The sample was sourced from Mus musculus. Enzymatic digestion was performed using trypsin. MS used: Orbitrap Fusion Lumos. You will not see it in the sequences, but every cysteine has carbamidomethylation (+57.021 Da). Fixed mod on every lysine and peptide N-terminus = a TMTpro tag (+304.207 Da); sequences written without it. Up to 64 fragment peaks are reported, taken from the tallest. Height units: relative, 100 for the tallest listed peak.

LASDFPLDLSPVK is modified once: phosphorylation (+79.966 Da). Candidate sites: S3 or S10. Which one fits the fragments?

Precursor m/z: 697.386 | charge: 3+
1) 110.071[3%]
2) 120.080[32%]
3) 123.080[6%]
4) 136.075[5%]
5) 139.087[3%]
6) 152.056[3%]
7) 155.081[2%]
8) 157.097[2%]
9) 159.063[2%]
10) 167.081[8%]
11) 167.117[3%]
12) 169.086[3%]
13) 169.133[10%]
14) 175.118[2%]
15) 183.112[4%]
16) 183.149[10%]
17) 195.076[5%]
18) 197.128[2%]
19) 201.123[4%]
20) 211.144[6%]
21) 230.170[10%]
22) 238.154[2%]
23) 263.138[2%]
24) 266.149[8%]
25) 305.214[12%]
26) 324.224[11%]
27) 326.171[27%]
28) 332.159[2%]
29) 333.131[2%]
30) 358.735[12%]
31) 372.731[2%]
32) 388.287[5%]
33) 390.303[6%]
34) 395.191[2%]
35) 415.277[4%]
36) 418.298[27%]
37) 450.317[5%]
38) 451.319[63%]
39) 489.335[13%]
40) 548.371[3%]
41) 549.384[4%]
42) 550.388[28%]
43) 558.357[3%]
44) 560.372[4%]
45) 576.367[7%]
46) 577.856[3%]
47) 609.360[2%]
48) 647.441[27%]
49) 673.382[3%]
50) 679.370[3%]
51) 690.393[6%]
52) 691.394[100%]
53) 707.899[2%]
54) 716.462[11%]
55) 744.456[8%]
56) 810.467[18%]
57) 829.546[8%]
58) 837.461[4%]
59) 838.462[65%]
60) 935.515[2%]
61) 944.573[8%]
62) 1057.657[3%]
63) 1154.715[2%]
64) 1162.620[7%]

The ions b3 at 576.367, b5 at 838.462 and b6 at 935.515 fit S10 and not S3. The answer is S10, corresponding to LASDFPLDLS(ph)PVK.

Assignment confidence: 0.99
Peak annotations:
- b4, 691.394
- b5, 838.462
- y1, 451.319
- immonium F, 120.080
- y2, 550.388
- b1, 418.298
- internal PLD, 326.171
- y3, 647.441
- a5, 810.467
- b2, 489.335
- intact tag, 305.214
- y4-H3PO4 2+, 358.735
- y4-H3PO4, 716.462
- y3 2+, 324.224
- internal PL-CO, 183.149
- internal PV-CO, 169.133
- y6-H3PO4, 944.573
- y5-H3PO4, 829.546
- b3, 576.367
- internal PL, 211.144
- a1, 390.303
- y5-H3PO4 2+, 415.277
- b3-H2O, 558.357
- b4-H2O, 673.382
- y7-H3PO4, 1057.657
- y8-H3PO4 2+, 577.856
- a3, 548.371
- b6, 935.515
- y8-H3PO4, 1154.715
- internal PV, 197.128